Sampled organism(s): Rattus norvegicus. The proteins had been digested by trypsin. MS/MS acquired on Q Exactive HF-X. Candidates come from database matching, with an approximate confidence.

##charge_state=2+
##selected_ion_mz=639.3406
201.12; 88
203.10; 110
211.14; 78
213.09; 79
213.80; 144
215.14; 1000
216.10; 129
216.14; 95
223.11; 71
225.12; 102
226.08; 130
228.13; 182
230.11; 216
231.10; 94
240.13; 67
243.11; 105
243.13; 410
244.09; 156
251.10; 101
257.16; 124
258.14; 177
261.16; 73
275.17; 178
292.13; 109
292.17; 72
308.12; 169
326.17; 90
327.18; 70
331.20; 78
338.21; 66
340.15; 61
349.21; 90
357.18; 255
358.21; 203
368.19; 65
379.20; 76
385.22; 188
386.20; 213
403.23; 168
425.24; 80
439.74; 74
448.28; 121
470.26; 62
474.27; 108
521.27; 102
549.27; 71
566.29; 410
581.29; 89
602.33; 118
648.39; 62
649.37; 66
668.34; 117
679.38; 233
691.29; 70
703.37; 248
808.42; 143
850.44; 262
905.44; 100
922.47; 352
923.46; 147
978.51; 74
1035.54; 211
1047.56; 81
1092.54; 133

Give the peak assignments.
275.17: y2+ +QK, 403.23: y3+ +Q, 566.29: y4+ +Y, 679.38: y5+ +L, 808.42: y6+ +E, 922.47: y7+ +N, 1035.54: y8+ +L, 243.13: b2+ +EI, 470.26: b4+ +LN, 257.16: y2-H2O+, 258.14: y2-NH3+, 385.22: y3-H2O+, 386.20: y3-NH3+, 549.27: y4-NH3+, 905.44: y7-NH3+, 225.12: b2-H2O+, 338.21: b3-H2O+, 581.29: b5-H2O+, 215.14: a2+, 226.08: int NE-H2O, 244.09: int NE, 292.13: int YQ

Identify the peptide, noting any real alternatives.
EILNELYQQK
Match confidence: near certain, 99%
Other candidates: none close